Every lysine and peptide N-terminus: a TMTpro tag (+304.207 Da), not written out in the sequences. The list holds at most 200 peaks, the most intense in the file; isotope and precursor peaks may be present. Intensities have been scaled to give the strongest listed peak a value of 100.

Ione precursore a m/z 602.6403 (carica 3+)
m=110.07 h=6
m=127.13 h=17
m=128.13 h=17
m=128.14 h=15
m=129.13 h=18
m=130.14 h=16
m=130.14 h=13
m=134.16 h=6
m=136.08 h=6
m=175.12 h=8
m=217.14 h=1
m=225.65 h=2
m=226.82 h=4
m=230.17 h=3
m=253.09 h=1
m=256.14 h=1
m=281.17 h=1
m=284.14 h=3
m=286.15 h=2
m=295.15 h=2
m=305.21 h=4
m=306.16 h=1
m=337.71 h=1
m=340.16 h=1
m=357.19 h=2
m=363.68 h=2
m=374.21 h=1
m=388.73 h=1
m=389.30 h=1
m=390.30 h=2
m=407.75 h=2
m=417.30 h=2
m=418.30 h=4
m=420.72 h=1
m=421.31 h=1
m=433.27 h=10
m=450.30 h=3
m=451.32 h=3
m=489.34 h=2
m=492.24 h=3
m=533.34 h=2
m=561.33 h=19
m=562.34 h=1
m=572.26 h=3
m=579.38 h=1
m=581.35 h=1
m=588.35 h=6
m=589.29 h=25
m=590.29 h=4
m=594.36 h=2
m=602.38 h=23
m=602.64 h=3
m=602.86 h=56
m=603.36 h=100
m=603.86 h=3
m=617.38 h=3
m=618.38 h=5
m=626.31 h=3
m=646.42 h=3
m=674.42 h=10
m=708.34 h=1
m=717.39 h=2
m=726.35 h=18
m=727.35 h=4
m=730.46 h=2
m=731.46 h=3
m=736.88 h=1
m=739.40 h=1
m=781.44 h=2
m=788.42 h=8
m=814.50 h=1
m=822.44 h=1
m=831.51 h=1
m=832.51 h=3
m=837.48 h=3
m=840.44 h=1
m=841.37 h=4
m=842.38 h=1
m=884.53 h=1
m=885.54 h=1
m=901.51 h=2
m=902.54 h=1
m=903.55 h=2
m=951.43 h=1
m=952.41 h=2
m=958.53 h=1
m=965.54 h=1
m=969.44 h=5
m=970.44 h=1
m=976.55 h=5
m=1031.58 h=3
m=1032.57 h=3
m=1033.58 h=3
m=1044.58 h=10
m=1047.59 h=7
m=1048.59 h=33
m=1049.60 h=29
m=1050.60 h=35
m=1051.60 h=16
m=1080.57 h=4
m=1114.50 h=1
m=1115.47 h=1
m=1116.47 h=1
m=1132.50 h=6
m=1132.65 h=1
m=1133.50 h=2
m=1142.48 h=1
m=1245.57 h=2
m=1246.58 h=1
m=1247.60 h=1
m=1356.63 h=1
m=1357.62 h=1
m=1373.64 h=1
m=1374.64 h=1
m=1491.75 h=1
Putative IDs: {"QQLYQDHPWMR": "99%"}
Chemical formula: C75[13C]7H121N21[15N]2O21S; Mass error: -0.7 ppm; Residues the ladder does not order: none
Assigned peaks: immonium H = 110.07, tag reporter = 127.13, tag reporter = 128.13, tag reporter = 128.14, tag reporter = 129.13, tag reporter = 130.14, tag reporter = 130.14, tag reporter = 134.16, immonium Y = 136.08, y1 = 175.12, int DH = 253.09, int PW-CO = 256.14, int PW = 284.14, y4 2+ = 295.15, tag ion = 305.21, y2 = 306.16, y5 2+ = 363.68, b1 = 433.27, y3 = 492.24, a2 = 533.34, b2 = 561.33, y4-NH3 = 572.26, y4 = 589.29, y4 13C = 590.29, parent 3+ = 602.64, a3 = 646.42, b3 = 674.42, y5 = 726.35, y5 13C = 727.35, b4 = 837.48, y6 = 841.37, y6 13C = 842.38, y7-H2O = 951.43, y7-NH3 = 952.41, b5 = 965.54, y7 = 969.44, y7 13C = 970.44, b6 = 1080.57, y8-H2O = 1114.50, y8-NH3 = 1115.47, y8-NH3 13C = 1116.47, y8 = 1132.50, y8 13C = 1133.50, y9 = 1245.57, y9 13C = 1246.58, y10 = 1373.64, y10 13C = 1374.64

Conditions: The digestion used trypsin. Mass spectrometer used: Orbitrap Fusion Lumos.